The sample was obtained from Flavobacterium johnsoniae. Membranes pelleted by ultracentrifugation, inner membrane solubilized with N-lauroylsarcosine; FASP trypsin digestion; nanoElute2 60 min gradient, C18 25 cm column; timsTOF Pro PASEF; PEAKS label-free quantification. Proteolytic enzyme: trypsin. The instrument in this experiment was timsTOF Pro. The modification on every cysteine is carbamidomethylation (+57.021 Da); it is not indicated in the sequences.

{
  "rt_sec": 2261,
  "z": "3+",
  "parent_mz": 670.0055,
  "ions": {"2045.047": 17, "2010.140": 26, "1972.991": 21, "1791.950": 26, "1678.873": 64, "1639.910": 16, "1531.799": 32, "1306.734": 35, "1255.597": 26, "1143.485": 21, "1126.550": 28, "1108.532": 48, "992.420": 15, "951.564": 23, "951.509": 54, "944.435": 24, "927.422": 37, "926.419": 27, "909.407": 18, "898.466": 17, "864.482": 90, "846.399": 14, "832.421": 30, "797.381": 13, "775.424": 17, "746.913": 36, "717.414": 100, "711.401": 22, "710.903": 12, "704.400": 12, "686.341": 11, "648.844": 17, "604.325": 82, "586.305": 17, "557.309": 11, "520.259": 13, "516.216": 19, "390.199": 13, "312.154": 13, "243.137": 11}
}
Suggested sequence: ESIEENKNLSFIELTNK (0.90)
Elemental formula: C87H142N22O32
Monoisotopic mass: 2007.0161 Da
Mass error: -10.6 ppm
Share of listed intensity explained: 58%
Organism: Flavobacterium johnsoniae
Neutral mass: 2006.995 Da
Order taken from the database: E1-S2, K7-N8, E13-K17
Fragment matches: 604.325 (y5); 717.414 (y6); 864.482 (y7); 951.509 (y8); 1306.734 (y11); 710.903 (y12²⁺); 775.424 (y13²⁺); 1678.873 (y14); 1791.950 (y15); 944.435 (b8); 1531.799 (y13-H2O); 312.154 (b3-H2O); 926.419 (b8-H2O); 927.422 (b8-NH3); 520.259 (b9-H2O²⁺); 1126.550 (b10-H2O)